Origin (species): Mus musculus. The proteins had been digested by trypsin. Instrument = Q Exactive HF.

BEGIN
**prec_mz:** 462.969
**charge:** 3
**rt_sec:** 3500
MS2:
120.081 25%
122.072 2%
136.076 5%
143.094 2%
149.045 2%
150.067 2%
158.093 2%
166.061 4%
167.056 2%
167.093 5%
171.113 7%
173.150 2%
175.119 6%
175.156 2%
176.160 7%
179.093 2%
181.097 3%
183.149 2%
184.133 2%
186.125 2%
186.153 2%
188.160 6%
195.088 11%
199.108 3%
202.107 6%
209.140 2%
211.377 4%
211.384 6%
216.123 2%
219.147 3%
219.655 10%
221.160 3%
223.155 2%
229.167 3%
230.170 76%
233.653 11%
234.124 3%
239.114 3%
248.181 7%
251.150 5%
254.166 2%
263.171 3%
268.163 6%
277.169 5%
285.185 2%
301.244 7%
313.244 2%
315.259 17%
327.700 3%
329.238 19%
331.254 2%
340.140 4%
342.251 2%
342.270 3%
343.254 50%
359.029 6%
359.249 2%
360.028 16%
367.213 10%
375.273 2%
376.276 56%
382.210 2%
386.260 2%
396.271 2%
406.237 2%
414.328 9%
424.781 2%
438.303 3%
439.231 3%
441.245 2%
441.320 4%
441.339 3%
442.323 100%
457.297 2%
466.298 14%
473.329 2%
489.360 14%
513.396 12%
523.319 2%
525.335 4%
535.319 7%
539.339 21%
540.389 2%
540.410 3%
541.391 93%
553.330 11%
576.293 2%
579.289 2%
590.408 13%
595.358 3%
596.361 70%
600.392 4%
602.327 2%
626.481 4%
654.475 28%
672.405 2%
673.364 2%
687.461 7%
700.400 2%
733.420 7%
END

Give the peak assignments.
b2+ (442.32) | b3+ (541.39) | whole tag (230.17) | y3+ (596.36) | y1+ (376.28) | b1+ (343.25) | b4+ (654.48) | y2+ (539.34) | a1+ (315.26) | a3+ (513.40) | internal HG (195.09) | y4++ (367.21) | a2+ (414.33) | y4+ (733.42) | Y immonium (136.08) | internal LH (251.15) | internal HG-CO (167.09) | a4+ (626.48) | b5++ (396.27) | y1-NH3+ (359.25) | prec-NH3+++ (457.30) | b6++ (424.78) | internal LH-CO (223.16)

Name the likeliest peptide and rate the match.
* (+229.16)-IVVLHGYK(+229.16): 99%

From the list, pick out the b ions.
b1, b2, b3, b4, b5 and b6.

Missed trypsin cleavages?
No missed cleavages.

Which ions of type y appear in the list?
y1, y2, y3 and y4.

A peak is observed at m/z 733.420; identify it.
m/z 733.420 is labelled y4+, which refers to the last 4 residues (HGYK), charge 1+.